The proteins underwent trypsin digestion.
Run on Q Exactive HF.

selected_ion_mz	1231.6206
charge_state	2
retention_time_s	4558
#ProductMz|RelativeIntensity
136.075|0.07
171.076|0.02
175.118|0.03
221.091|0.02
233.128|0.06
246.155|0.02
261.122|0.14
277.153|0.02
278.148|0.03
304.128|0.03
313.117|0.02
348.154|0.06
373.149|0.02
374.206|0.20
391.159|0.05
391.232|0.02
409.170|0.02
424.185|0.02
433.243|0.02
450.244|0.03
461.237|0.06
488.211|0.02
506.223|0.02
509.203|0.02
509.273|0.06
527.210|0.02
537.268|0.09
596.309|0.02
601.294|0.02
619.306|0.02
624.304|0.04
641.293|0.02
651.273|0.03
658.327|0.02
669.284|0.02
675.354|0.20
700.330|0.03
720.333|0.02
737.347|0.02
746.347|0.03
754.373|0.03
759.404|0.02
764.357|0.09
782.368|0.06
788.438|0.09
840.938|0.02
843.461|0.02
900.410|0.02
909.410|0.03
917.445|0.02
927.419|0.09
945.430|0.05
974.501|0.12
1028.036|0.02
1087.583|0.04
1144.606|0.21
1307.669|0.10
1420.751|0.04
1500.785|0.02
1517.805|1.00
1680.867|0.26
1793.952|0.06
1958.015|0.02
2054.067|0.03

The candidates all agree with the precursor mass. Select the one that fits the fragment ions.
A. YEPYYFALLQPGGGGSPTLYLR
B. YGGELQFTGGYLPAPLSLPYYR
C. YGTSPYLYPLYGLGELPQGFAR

C (YGTSPYLYPLYGLGELPQGFAR).

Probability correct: 99%
Peak identities: 136.08 Y immonium | 175.12 y1 | 221.09 b2 | 233.13 internal PY-CO | 246.16 y2 | 261.12 internal PY | 277.15 internal YL | 304.13 b3-H2O | 348.15 internal SPY | 374.21 internal PYL | 391.16 b4-H2O | 409.17 b4 | 450.24 y4 | 461.24 internal SPYL | 488.21 b5-H2O | 506.22 b5 | 537.27 internal PYLY | 641.29 a6 | 651.27 b6-H2O | 658.33 y6-NH3 | 669.28 b6 | 675.35 y6 | 754.37 a7 | 759.40 y14++ | 764.36 b7-H2O | 782.37 b7 | 788.44 y7 | 840.94 y15++ | 927.42 b8-H2O | 945.43 b8 | 974.50 y9 | 1087.58 y10 | 1144.61 y11 | 1307.67 y12 | 1420.75 y13 | 1500.79 y14-NH3 | 1517.81 y14 | 1680.87 y15 | 1793.95 y16 | 2054.07 y18